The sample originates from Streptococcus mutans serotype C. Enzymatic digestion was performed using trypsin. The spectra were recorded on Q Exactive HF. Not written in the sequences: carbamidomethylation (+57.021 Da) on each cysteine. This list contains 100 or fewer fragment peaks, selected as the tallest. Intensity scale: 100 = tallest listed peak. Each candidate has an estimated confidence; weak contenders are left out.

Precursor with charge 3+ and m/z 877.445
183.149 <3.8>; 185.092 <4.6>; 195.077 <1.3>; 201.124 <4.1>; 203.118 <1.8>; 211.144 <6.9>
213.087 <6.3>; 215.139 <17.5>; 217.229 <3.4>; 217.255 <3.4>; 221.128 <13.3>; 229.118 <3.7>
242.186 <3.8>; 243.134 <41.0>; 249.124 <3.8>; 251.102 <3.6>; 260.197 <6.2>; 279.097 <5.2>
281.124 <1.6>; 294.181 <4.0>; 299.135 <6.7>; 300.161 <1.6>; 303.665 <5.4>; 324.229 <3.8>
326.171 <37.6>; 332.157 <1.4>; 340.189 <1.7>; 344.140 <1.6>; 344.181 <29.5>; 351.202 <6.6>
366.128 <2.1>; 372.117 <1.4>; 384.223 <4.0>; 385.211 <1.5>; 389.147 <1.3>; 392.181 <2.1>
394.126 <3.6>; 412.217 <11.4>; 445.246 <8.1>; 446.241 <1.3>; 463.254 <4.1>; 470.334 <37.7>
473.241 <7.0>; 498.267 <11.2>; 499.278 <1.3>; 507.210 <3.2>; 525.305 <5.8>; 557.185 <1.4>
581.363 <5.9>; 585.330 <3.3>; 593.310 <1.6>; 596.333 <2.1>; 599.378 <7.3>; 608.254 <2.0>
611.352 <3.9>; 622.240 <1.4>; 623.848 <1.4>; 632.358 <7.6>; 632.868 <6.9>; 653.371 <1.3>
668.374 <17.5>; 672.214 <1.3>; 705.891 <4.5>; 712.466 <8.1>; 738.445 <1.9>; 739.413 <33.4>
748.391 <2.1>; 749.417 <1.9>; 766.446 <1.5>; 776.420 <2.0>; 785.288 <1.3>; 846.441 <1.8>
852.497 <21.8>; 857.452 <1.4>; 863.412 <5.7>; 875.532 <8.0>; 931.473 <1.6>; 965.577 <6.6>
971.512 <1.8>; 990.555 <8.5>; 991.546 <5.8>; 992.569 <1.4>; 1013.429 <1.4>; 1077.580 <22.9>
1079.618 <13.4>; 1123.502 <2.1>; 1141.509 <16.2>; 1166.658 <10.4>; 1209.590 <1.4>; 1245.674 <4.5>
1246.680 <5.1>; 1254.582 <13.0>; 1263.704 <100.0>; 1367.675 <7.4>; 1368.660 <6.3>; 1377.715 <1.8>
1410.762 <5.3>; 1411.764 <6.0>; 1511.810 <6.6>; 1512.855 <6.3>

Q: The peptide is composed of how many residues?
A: 21 residues in total.

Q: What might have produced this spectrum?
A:
#1 LKDLDYDYDILWSDYLEPLLK (0.99)

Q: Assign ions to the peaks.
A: 242.19 [b2], 260.20 [y2], 324.23 [PLL internal], 340.19 [b3-NH3], 366.13 [SDY internal], 389.15 [WSD internal], 392.18 [LDY internal], 394.13 [DYD internal], 470.33 [y4], 507.21 [DLDY internal], 557.19 [DYDY internal], 581.36 [y5-H2O], 585.33 [b5], 599.38 [y5], 712.47 [y6], 748.39 [b6], 863.41 [b7], 875.53 [y7], 990.56 [y8], 1077.58 [y9], 1123.50 [b9-H2O], 1141.51 [b9], 1254.58 [b10], 1367.68 [b11]
Probable second peptide in the scan: LETFPSNLIAGLFGFK [z=2] - 243.13 [b2], 294.18 [y2], 344.18 [b3], 351.20 [y3], 611.35 [y5], 668.37 [y6], 739.41 [y7], 852.50 [y8], 1166.66 [y11]